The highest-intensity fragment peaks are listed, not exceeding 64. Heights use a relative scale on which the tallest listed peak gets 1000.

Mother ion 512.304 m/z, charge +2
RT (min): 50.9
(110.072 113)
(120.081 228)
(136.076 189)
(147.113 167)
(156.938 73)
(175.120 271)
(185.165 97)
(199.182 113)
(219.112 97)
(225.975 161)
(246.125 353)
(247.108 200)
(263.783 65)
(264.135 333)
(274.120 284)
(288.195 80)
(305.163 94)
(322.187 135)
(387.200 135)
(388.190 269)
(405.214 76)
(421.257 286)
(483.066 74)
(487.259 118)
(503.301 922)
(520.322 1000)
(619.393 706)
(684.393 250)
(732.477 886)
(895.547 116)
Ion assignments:
- y1+, 175.120
- y2+, 322.187
- y3+, 421.257
- y4+, 520.322
- y5+, 619.393
- y6+, 732.477
- y7+, 895.547
- b3+, 405.214
- y2-NH3+, 305.163
- b2-H2O+, 274.120
- b3-H2O+, 387.200
- b3-NH3+, 388.190
- b4-NH3+, 487.259
- a2+, 264.135
- p-H2O++, 503.301
- immonium F, 120.081
- immonium Y, 136.076
Proposed sequence: QYLVVVFR
Assignment confidence: very high, 99%
Share of listed intensity explained: 77%
Backbone bonds with an ion: 7 of 7
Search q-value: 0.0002

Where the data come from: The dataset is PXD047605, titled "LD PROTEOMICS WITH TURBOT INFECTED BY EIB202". The biological material was derived from Scophthalmus maximus. Experimental condition: material: liver lipid droplets; time: 48 hours post-injection; treatment: PBS injection (control). Digestion of the proteins employed trypsin. These are HCD spectra acquired on Q Exactive HF.